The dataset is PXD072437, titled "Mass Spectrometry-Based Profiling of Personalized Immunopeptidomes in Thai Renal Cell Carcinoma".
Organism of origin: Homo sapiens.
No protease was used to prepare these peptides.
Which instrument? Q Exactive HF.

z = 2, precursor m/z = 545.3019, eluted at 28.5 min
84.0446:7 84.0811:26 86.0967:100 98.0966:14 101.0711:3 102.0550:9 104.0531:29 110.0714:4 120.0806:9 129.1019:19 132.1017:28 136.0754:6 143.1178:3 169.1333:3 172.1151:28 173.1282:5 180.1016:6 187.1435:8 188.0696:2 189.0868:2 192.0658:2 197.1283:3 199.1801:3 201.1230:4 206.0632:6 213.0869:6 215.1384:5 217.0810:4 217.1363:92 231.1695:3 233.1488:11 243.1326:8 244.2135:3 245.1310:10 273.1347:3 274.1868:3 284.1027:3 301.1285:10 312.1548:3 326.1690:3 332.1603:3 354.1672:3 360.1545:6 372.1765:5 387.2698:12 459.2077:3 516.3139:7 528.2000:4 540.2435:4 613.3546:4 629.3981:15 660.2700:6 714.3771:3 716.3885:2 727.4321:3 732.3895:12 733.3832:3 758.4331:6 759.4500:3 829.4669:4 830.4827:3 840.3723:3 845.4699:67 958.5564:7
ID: MISELEVRL
Confidence in the match: 0.98
Error: -0.7 ppm; Explained intensity: 63%; Cleavages seen: 7 of 8; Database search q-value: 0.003; Taxon: Homo sapiens; Neutral mass: 1088.589 Da; Order taken from the database: V7-R8
Labelled peaks: [(84.0446, "immonium E-H2O"), (86.0967, "immonium L/I"), (102.0550, "immonium E"), (104.0531, "immonium M"), (132.1017, "y1"), (173.1282, "IS-CO internal"), (189.0868, "SE-CO internal"), (201.1230, "IS internal"), (215.1384, "EL-CO internal"), (217.0810, "SE internal"), (217.1363, "a2"), (243.1326, "EL internal"), (245.1310, "b2"), (332.1603, "b3"), (354.1672, "ELE-H2O internal"), (372.1765, "ELE internal"), (387.2698, "y3"), (459.2077, "SELE internal"), (516.3139, "y4"), (629.3981, "y5"), (758.4331, "y6"), (845.4699, "y7"), (958.5564, "y8")]